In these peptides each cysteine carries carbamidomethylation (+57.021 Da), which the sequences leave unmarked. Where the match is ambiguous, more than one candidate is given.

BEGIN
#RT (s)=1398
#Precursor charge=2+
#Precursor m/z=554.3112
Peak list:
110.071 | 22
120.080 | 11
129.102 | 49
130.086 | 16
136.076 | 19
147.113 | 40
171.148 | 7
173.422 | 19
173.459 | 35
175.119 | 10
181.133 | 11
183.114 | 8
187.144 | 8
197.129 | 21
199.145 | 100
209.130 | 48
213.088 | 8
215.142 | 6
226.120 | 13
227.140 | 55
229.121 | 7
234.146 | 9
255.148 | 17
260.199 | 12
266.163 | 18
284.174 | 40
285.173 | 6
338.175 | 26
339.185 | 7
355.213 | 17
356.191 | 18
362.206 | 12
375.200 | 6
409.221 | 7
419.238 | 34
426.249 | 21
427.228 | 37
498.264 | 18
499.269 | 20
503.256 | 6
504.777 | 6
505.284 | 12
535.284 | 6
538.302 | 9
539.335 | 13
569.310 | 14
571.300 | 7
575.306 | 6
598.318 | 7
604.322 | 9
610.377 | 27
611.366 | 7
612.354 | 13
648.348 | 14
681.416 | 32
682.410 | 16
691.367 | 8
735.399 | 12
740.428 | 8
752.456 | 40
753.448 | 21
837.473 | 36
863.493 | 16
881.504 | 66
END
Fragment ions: 147.113 is y1 +K, 284.174 is y2 +H, 355.213 is y3 +A, 426.249 is y4 +A, 539.335 is y5 +L, 610.377 is y6 +A, 681.416 is y7 +A, 752.456 is y8 +A, 881.504 is y9 +E, 227.140 is b2 +[Delta:H(2)C(2)]-VT, 356.191 is b3 +E, 427.228 is b4 +A, 498.264 is b5 +A, 129.102 is y1-H2O, 130.086 is y1-NH3, 266.163 is y2-H2O, 409.221 is y4-NH3, 863.493 is y9-H2O, 209.130 is b2-H2O, 338.175 is b3-H2O, 735.399 is b8-H2O, 199.145 is a2, 110.071 is imm(H)
Interpretation: [Delta:H(2)C(2)]-VTEAAALAAHK - 85%
Monoisotopic mass: 1106.6084 Da; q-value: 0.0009; From protein: Fructose-1,6-bisphosphatase (glpX, D5RCD7); Organism: Fusobacterium nucleatum

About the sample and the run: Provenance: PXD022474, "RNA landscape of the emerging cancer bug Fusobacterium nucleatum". The sample comes from Fusobacterium nucleatum subsp. nucleatum ATCC 23726. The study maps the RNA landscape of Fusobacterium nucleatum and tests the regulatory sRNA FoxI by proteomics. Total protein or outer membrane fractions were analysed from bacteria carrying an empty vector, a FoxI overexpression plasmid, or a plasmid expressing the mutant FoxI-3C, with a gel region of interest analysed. The sample: strain: ATCC 23726. Proteolytic enzyme: trypsin. Recorded with HCD fragmentation (instrument: Orbitrap Fusion).